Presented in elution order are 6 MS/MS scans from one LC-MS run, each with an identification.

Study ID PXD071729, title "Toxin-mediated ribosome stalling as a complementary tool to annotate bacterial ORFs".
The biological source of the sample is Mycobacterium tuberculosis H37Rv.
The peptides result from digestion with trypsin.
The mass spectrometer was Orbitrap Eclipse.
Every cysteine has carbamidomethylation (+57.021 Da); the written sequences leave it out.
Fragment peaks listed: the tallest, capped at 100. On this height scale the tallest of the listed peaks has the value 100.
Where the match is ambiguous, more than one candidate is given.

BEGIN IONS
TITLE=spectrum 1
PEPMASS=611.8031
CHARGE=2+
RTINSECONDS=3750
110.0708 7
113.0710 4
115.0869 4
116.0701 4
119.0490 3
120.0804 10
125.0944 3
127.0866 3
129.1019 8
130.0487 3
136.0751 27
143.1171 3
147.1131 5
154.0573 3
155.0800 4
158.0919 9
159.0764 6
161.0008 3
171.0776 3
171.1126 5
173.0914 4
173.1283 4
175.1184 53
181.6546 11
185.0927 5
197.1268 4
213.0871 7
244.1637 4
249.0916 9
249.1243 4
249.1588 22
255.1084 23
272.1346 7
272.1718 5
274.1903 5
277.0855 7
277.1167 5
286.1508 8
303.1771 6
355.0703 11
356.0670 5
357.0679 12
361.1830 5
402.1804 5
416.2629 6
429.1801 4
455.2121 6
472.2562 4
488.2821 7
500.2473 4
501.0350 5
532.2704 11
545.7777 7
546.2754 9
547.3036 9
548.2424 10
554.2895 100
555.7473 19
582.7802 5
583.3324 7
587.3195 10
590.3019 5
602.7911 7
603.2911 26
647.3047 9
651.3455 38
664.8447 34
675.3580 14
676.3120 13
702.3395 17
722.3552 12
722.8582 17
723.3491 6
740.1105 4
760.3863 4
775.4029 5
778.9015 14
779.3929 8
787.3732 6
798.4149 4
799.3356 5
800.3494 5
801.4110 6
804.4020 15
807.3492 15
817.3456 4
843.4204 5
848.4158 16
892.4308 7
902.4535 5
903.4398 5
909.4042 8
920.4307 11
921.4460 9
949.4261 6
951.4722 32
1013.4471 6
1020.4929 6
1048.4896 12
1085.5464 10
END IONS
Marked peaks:
175.12: y1
303.18: y2
416.26: y3
547.30: y4
675.36: y5
804.40: y6
951.47: y7
554.29: y8²⁺
272.13: b2
548.24: b4
676.31: b5
807.35: b6
920.43: b7
1048.49: b8
158.09: y1-NH3
286.15: y2-NH3
787.37: y6-NH3
545.78: y8-NH3²⁺
255.11: b2-NH3
402.18: b3-NH3
892.43: a7
1020.49: a8
602.79: precursor-H2O²⁺
603.29: precursor-NH3²⁺
249.12: FE-CO internal
277.12: FE internal
120.08: imm(F)
546.28: y8-NH3²⁺ M+1
Proposed peptide: DRFEQMLQR
Match probability: 99%
Error: -0.6 ppm

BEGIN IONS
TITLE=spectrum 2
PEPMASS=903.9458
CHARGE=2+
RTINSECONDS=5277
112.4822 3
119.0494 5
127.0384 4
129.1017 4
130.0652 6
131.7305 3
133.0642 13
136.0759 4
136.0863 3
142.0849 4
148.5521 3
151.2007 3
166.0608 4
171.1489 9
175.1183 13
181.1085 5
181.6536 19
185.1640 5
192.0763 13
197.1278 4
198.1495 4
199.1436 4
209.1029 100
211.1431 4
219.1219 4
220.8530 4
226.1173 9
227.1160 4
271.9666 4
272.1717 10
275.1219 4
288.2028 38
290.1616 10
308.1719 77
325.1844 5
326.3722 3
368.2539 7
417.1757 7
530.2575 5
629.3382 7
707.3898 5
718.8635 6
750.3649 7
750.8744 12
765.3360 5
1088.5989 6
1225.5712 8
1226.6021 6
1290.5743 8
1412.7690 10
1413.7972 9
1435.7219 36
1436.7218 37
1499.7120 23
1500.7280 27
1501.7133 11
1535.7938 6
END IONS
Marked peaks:
175.12: y1
288.20: y2
1499.71: y13
750.36: y13²⁺
209.10: b2
308.17: b3
1435.72: y13-CH4SO
290.16: b3-H2O
181.11: a2
197.13: VP internal
211.14: PL internal
136.08: imm(Y)
1436.72: y13-CH4SO M+1
1500.73: y13 M+1
Proposed peptide: AHVPLSEM(+15.99)FGYVGDLR
Match probability: 90%
Error: -0.0 ppm

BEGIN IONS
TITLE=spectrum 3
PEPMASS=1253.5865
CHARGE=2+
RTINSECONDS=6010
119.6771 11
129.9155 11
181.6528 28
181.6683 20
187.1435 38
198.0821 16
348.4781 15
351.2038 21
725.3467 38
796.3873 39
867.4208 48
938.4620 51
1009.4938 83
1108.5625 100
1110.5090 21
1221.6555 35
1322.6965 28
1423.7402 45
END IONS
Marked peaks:
351.20: y3
725.35: y7
796.39: y8
867.42: y9
938.46: y10
1009.49: y11
1108.56: y12
1221.66: y13
1322.70: y14
1423.74: y15
187.14: a2
Proposed peptide: TLEEGGAM(+15.99)DYTTIVAAAASESAGFK
Match probability: 90%
Error: +0.1 ppm

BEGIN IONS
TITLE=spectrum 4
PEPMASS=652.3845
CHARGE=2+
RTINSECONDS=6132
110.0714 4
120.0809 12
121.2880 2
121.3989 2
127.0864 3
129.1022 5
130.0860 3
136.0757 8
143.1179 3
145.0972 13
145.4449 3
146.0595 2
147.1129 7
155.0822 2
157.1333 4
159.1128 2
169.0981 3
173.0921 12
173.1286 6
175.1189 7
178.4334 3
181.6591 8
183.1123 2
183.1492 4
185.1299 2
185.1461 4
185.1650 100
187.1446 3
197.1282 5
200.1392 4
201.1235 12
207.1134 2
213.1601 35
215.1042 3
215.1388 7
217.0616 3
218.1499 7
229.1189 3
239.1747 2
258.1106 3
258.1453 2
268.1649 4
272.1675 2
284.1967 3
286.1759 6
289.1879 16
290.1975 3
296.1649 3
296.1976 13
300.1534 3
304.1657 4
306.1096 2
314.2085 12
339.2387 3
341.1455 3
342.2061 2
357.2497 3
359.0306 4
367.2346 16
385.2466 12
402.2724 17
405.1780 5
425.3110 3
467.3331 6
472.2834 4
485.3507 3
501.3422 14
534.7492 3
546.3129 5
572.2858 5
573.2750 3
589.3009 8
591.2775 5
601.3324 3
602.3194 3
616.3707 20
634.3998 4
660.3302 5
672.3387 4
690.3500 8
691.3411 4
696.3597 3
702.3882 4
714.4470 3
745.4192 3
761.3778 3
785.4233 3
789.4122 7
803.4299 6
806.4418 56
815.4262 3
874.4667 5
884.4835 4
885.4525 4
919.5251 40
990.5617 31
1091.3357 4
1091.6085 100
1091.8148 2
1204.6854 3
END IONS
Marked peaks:
175.12: y1
990.56: y8
1091.61: y9
546.31: y9²⁺
1204.69: y10
213.16: b2
314.21: b3
296.20: b3-H2O
185.17: a2
Proposed peptide: VITTRSRLMAR
Match probability: 85%
Error: -0.7 ppm

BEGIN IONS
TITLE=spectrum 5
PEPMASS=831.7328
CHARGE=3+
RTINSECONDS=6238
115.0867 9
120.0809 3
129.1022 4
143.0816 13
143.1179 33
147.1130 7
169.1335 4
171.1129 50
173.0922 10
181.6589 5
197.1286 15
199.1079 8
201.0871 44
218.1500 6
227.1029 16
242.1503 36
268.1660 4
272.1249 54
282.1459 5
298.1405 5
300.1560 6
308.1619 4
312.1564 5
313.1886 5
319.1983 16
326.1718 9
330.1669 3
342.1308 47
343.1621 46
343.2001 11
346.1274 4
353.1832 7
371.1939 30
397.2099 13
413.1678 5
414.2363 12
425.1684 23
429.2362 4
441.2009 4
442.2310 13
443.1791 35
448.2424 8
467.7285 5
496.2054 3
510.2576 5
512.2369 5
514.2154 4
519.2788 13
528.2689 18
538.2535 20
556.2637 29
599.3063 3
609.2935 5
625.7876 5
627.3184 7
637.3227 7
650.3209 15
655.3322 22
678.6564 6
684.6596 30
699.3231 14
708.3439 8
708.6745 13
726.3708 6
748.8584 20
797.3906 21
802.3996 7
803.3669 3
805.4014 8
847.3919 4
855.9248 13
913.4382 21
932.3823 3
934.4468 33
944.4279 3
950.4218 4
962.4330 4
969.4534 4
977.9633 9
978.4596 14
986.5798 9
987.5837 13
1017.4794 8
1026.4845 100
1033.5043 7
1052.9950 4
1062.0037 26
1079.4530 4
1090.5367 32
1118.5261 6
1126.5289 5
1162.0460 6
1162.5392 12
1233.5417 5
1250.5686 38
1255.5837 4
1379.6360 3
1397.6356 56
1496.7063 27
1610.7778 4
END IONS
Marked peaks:
147.11: y1
218.15: y2
319.20: y3
448.24: y4
519.28: y5
650.32: y6
797.39: y7
934.45: y8
467.73: y8²⁺
1090.54: y10
1250.57: y11
625.79: y11²⁺
1397.64: y12
699.32: y12²⁺
1496.71: y13
748.86: y13²⁺
805.40: y14²⁺
855.92: y15²⁺
913.44: y16²⁺
977.96: y17²⁺
1026.48: y18²⁺
1062.00: y19²⁺
1126.53: y20²⁺
1162.05: y21²⁺
171.11: b2
242.15: b3
371.19: b4
442.23: b5
129.10: y1-H2O
1233.54: y11-NH3
1379.64: y12-H2O
969.45: y17-NH3²⁺
1017.48: y18-H2O²⁺
1053.00: y19-H2O²⁺
353.18: b4-H2O
143.12: a2
343.20: a4
414.24: a5
115.09: AA-CO internal
143.08: AA internal
173.09: TA internal
199.11: PE-CO internal
201.09: AE internal
227.10: PE internal
272.12: AAE internal
298.14: EAP internal
312.16: DTI-H2O internal
330.17: DTI internal
342.13: PED internal
343.16: AAEA internal
346.13: EDT internal
413.17: APED internal
429.24: DTIV internal
443.18: PEDT internal
556.26: PEDTI internal
655.33: PEDTIV internal
120.08: imm(F)
978.46: y17²⁺ M+1
1162.54: y21²⁺ M+1
Proposed peptide: VAAEAPEDTIVFCGVHFMAETAK
Match probability: 99%
Error: +2.0 ppm

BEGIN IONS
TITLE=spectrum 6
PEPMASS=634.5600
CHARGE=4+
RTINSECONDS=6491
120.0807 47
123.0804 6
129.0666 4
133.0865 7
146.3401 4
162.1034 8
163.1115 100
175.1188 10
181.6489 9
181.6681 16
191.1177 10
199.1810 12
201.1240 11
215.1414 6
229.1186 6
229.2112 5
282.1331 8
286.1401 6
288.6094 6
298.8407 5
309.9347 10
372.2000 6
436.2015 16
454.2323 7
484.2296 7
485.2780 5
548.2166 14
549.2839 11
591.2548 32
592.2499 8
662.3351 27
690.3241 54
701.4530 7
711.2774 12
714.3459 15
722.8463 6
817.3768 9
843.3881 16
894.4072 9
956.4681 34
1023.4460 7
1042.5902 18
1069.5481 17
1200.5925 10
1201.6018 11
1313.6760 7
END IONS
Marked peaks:
714.35: y6
843.39: y7
956.47: y8
1069.55: y9
1200.59: y10
1313.68: y11
591.25: b5
690.32: b6
894.41: b8
1023.45: b9
201.12: y2-NH3
1201.60: y22-H2O²⁺
129.07: AG internal
120.08: imm(F)
Proposed peptide: DRDGFVFGEAGALMLIETEEHAK
Match probability: 90%
Error: -0.1 ppm